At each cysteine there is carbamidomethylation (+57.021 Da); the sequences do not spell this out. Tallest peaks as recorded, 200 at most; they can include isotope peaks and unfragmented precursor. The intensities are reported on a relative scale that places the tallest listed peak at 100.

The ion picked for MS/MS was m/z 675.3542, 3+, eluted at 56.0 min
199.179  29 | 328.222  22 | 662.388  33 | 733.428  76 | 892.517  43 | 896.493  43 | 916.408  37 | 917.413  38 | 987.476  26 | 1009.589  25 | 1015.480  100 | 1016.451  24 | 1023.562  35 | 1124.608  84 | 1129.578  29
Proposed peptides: {"EDDRPFVGVLYAGLMITK": 0.90}
PTMs: none
Chemical formula: C92H146N22O27S
Mass error: -2.0 ppm
Matched intensity: 55%
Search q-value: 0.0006
Neutral mass: 2023.041 Da
Order not shown by the fragments: E1-G8, G13-K18
Peak assignments: 662.39 y6+, 733.43 y7+, 896.49 y8+, 916.41 b8+, 917.41 b8+ iso1, 1009.59 y9+, 1015.48 b9+

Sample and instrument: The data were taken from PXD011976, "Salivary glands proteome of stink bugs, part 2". This sample is of Nezara viridula origin. Salivary glands from four mature females dissected, crushed and sonicated in extraction buffer; reduced, alkylated, cleaned up with a 2D Clean-Up Kit, digested in solution with trypsin; LC-MS/MS on Q Exactive Plus, positive ion mode. Experimental condition: material: salivary glands; sex and stage: mature female; extract: soluble protein extract, trypsin digest. The digesting enzyme was trypsin. MS/MS acquired on Q Exactive Plus.